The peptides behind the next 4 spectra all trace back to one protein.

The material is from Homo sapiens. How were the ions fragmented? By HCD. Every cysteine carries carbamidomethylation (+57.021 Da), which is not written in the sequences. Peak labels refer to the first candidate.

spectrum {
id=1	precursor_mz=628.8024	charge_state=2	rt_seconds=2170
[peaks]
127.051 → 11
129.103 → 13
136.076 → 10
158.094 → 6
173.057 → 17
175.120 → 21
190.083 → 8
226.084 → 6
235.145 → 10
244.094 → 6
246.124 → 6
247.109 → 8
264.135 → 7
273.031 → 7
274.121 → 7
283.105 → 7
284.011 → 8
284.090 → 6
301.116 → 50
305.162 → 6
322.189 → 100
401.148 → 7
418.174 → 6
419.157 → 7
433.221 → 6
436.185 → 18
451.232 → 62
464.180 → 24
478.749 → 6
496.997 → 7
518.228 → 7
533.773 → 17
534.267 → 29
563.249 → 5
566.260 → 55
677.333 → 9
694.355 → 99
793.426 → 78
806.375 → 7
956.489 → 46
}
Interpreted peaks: 136.076 = immonium Y | 158.094 = y1-NH3 | 173.057 = b2 | 175.120 = y1 | 244.094 = DQ internal | 283.105 = b3-H2O | 284.090 = b3-NH3 | 301.116 = b3 | 305.162 = y2-NH3 | 322.189 = y2 | 433.221 = y3-H2O | 436.185 = a4 | 451.232 = y3 | 464.180 = b4 | 478.749 = y7++ | 533.773 = y8-H2O++ | 534.267 = y8-NH3++ | 563.249 = b5 | 566.260 = y4 | 677.333 = y5-NH3 | 694.355 = y5 | 793.426 = y6 | 806.375 = b7 | 956.489 = y7
Putative IDs:
1. GDQYVKDEFR (confidence 0.99)

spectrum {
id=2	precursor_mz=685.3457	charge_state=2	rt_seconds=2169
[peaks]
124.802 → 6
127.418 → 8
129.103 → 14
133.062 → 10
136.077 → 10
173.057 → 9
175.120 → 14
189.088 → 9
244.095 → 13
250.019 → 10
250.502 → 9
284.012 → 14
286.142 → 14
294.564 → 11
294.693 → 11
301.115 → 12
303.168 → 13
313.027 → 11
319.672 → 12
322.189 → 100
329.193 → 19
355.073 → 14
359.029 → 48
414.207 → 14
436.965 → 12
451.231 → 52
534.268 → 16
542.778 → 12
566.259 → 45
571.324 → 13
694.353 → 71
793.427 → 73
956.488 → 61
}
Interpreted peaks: 136.077 = immonium Y | 173.057 = GD internal | 175.120 = y1 | 244.095 = DQ internal | 286.142 = b3 | 301.115 = GDQ internal | 322.189 = y2 | 451.231 = y3 | 534.268 = y8-NH3++ | 542.778 = y8++ | 566.259 = y4 | 694.353 = y5 | 793.427 = y6 | 956.488 = y7
Putative IDs:
1. LGDQYVKDEFR (confidence 0.99)

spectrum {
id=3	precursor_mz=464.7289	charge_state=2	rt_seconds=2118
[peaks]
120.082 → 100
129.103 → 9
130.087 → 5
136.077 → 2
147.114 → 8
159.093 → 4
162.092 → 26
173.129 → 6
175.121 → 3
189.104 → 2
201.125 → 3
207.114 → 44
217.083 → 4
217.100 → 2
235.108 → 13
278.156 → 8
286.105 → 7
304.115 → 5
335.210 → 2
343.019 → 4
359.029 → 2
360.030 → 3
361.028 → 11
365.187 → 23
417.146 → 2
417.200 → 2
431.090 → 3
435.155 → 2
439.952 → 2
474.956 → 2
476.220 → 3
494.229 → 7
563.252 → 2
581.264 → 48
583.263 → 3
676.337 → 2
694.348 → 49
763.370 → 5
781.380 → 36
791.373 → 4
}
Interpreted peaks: 120.082 = immonium F | 129.103 = y1-H2O | 130.087 = y1-NH3 | 147.114 = y1 | 173.129 = SI-CO internal | 201.125 = SI internal | 207.114 = a2 | 217.083 = SE internal | 217.100 = b2-H2O | 235.108 = b2 | 278.156 = y2 | 286.105 = SES-H2O internal | 304.115 = SES internal | 365.187 = y3 | 417.200 = SISE internal | 435.155 = SESM internal | 476.220 = y4-H2O | 494.229 = y4 | 563.252 = y5-H2O | 581.264 = y5 | 676.337 = y6-H2O | 694.348 = y6 | 763.370 = y7-H2O | 781.380 = y7
Putative IDs:
1. FSISESMK (confidence 0.99)

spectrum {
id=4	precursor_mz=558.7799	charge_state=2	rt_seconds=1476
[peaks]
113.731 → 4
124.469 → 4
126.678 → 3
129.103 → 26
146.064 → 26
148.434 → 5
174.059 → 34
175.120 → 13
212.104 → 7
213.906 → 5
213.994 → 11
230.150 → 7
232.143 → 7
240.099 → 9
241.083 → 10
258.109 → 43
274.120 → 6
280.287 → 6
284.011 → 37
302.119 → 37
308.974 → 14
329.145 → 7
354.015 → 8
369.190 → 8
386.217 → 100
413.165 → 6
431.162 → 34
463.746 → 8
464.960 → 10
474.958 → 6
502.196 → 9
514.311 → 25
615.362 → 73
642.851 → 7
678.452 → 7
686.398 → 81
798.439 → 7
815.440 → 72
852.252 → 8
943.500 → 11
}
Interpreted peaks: 146.064 = a1 | 174.059 = b1 | 175.120 = y1 | 212.104 = PN internal | 230.150 = TK internal | 240.099 = QE-H2O internal | 258.109 = QE internal | 302.119 = b2 | 329.145 = QEA internal | 369.190 = y3-NH3 | 386.217 = y3 | 431.162 = b3 | 502.196 = b4 | 514.311 = y4 | 615.362 = y5 | 686.398 = y6 | 815.440 = y7 | 943.500 = y8
Putative IDs:
1. [Acetyl]-MQEATKPNR (confidence 0.99)

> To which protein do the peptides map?
Succinate dehydrogenase assembly factor 3, mitochondrial (SDHAF3, Q9NRP4).

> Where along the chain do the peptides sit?
LGDQYVKDEFR (30-40), GDQYVKDEFR (31-40), MQEATKPNR (105-113), FSISESMK (115-122).

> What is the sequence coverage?
Of 125 residues, they cover 28 (22%).